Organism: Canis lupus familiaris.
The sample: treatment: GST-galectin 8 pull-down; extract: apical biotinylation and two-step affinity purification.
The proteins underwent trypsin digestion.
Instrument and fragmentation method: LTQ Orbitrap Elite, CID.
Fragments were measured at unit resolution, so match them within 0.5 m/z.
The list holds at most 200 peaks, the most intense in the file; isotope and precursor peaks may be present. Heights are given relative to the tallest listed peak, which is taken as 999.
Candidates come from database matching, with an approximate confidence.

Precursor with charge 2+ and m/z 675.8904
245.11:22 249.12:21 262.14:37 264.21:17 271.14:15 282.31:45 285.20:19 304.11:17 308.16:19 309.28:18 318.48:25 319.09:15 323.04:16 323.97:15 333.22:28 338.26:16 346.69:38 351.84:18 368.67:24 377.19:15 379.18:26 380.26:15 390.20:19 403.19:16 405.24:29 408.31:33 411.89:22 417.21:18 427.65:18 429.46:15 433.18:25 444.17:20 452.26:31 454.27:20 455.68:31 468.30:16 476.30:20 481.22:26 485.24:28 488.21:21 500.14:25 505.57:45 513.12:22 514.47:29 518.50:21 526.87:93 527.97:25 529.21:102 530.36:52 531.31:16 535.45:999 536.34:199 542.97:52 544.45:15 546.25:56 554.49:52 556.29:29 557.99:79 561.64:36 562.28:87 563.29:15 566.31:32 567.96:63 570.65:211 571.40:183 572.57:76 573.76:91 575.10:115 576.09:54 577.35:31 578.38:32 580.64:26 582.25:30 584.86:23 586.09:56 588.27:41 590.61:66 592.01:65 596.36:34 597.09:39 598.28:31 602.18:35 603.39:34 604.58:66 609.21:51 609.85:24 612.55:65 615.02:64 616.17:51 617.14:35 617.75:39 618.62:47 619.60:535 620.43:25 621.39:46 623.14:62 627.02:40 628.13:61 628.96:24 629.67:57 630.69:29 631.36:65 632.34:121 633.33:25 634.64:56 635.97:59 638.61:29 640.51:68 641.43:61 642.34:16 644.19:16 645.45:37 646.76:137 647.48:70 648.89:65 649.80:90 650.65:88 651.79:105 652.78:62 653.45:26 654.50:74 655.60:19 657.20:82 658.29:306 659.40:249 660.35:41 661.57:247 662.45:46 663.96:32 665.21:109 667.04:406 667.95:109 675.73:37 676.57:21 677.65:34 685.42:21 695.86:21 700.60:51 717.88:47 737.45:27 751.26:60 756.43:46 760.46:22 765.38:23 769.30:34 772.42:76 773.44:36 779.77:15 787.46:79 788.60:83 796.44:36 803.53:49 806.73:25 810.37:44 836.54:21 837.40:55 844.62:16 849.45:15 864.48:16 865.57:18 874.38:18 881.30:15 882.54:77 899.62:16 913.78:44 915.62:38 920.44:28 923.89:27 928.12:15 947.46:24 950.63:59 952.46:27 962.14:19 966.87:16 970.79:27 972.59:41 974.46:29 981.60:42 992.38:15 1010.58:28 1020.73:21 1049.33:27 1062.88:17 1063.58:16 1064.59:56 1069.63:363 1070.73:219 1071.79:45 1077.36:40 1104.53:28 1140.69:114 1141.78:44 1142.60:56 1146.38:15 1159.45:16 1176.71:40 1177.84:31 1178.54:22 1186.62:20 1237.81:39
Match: LPAPGQSEGLLLR
Match confidence: high
Competing matches: none
Molecular formula: C60H103N17O18 | Mass error: -0.3 ppm | Bonds covered: 10 of 12 | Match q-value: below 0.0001 | Organism: Canis lupus | Observed mass: 1349.766 Da
Matched peaks: b3+ 282.31 | b4+ 379.18 | a5+ 408.31 | y4+ 514.47 | y10++ 535.45 | y5+ 571.40 | y5+ 13C 572.57 | y12++ 619.60 | parent-H2O++ 667.04 | y7+ 787.46 | b9+ 837.40 | y8+ 915.62 | b10+ 950.63 | y9+ 972.59 | y10+ 1069.63 | y10+ 13C 1070.73 | y11+ 1140.69 | y11+ 13C 1141.78 | b12+ 1176.71 | b12+ 13C 1177.84 | y12+ 1237.81